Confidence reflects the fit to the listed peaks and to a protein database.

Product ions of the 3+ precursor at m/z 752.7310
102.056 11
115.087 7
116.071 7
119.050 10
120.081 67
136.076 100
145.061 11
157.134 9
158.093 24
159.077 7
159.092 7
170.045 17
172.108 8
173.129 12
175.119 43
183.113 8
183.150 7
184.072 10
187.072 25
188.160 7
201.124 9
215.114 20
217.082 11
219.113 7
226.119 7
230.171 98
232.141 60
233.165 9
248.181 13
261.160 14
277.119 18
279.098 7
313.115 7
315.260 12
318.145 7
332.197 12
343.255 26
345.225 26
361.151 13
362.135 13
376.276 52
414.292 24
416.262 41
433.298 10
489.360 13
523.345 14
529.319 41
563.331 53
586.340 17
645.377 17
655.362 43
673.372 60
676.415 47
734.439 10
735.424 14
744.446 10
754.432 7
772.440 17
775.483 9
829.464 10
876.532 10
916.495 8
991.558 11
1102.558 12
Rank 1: [TMT6plex]-LADGSVGSGEYDTVLFAIGR - confident
Molecular formula: C97[13C]4H159N24[15N]O33
Calculated mass: 2255.1637 Da
Precursor mass error: +3.3 ppm
Explained intensity: 79%
Bond coverage: 18 of 19
Neutral mass: 2255.171 Da
Order not fixed by the main ion series: G9-E10
What each peak is: {"102.056": "Imm-E", "120.081": "Imm-F", "136.076": "Imm-Y", "145.061": "internal-GS", "158.093": "y1-NH3", "159.077": "internal-AD-CO", "173.129": "internal-TV-CO", "175.119": "y1", "183.113": "internal-TV-H2O", "187.072": "internal-AD", "201.124": "internal-TV", "215.114": "y2-NH3", "217.082": "internal-DT", "219.113": "internal-FA", "230.171": "cleaved tag", "232.141": "y2", "233.165": "internal-LF-CO", "261.160": "internal-LF", "279.098": "internal-YD", "315.260": "a1", "332.197": "internal-LFA", "343.255": "b1", "345.225": "y3", "414.292": "b2", "416.262": "y4", "529.319": "b3", "563.331": "y5", "586.340": "b4", "645.377": "a5", "655.362": "b5-H2O", "673.372": "b5", "676.415": "y6", "744.446": "a6", "754.432": "b6-H2O", "772.440": "b6", "775.483": "y7", "829.464": "b7", "876.532": "y8", "916.495": "b8", "991.558": "y9", "1102.558": "b10"}

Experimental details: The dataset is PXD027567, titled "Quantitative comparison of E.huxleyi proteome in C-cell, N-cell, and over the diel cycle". Source species: Emiliania huxleyi. Digest: trypsin. Fragmentation was carried out by HCD, with Q Exactive HF as the instrument.